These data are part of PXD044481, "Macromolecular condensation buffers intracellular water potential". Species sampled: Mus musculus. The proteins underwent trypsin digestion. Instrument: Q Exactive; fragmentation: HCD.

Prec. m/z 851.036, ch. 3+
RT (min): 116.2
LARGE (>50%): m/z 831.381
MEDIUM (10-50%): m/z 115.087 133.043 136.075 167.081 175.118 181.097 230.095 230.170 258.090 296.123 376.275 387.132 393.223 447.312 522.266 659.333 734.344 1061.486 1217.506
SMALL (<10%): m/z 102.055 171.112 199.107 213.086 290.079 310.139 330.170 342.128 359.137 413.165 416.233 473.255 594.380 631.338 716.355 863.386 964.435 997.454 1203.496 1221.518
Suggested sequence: [TMT6plex]-GEGWGDPC[Carbamidomethyl]ELC[Carbamidomethyl]PTEPDEAFR - 99%
PTMs: a TMT 6/10/11-plex tag on the N-terminus, carbamidomethylation on C8 and carbamidomethylation on C11 | Formula: C106[13C]4H160N27[15N]O38S2 | Monoisotopic mass: 2550.0994 Da | Intensity explained: 80% | Backbone bonds with an ion: 14 of 19 | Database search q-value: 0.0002 | Protein's organism: Mus musculus
Ions assigned:
* 102.055 = Imm-E
* 133.043 = Imm-C(cam)
* 171.112 = internal PT-CO
* 175.118 = y(1)
* 181.097 = internal PT-H2O
* 199.107 = internal PT
* 213.086 = internal DP
* 230.095 = internal PC[Carbamidomethyl]-CO
* 230.170 = tag ion
* 258.090 = internal PC[Carbamidomethyl]
* 290.079 = internal C[Carbamidomethyl]E
* 342.128 = internal EPD
* 359.137 = internal WGD
* 387.132 = internal PC[Carbamidomethyl]E
* 393.223 = y(3)
* 413.165 = internal PDEA
* 416.233 = b(2)
* 473.255 = b(3)
* 522.266 = y(4)
* 631.338 = a(4)
* 659.333 = b(4)
* 716.355 = b(5)
* 734.344 = y(6)
* 831.381 = b(6)
* 863.386 = y(7)
* 964.435 = y(8)
* 1061.486 = y(9)
* 1203.496 = y(10)-H2O
* 1217.506 = b(9)
* 1221.518 = y(10)